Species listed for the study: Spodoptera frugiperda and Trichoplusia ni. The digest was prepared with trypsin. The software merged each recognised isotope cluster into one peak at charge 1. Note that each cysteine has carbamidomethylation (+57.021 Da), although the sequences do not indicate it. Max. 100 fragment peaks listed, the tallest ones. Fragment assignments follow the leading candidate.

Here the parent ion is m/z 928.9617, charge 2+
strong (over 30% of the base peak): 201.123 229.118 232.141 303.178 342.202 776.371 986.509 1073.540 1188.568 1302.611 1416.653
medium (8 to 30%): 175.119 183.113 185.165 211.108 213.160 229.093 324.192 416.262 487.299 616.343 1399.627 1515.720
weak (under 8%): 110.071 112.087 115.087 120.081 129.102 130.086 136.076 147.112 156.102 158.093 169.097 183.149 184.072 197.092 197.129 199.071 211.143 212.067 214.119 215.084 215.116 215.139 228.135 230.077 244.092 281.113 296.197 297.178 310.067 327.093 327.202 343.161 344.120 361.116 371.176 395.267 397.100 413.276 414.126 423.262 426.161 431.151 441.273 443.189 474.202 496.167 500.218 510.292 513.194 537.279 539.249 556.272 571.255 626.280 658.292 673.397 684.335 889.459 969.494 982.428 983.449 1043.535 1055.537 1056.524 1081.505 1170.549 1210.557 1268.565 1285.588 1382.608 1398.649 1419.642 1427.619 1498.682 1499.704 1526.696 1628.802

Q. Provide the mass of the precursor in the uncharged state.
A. 1855.909 Da, from (m/z − 1.00728) × 2.

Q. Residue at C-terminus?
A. That is arginine (R).

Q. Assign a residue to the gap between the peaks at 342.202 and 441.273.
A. Peak-to-peak difference 99.071; matches valine (V), residue mass 99.068.

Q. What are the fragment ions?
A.
175.119 y1
232.141 y2
303.178 y3
416.262 y4
487.299 y5
616.343 y6
776.371 y7
889.459 y8
986.509 y9
1073.540 y10
537.279 y10++
1188.568 y11
1302.611 y12
1416.653 y13
1515.720 y14
1628.802 y15
229.118 b2
342.202 b3
441.273 b4
158.093 y1-NH3
215.116 y2-NH3
1055.537 y10-H2O
1056.524 y10-NH3
1170.549 y11-H2O
1285.588 y12-NH3
1398.649 y13-H2O
1399.627 y13-NH3
1498.682 y14-NH3
211.108 b2-H2O
324.192 b3-H2O
423.262 b4-H2O
201.123 a2
413.276 a4
183.149 int PI-CO
185.165 int VL-CO
211.143 int PI
213.160 int VL
214.119 int VN
229.093 int NN
230.077 int ND
327.202 int LVN
344.120 int NND
361.116 int CEA
371.176 int PIC
431.151 int NNDS
443.189 int VNND
474.202 int ICEA
500.218 int PICE
571.255 int PICEA
684.335 int PICEAL
112.087 immonium R-NH3

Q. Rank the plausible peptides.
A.
1. EVLVNNDSPICEALAGR (99%)

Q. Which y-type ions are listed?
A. y1, y2, y3, y4, y5, y6, y7, y8, y9, y10, y11, y12, y13, y14 and y15.

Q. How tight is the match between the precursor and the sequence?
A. The calculated m/z is 928.9622, so the error is -0.5 ppm.

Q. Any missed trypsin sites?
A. No site was missed.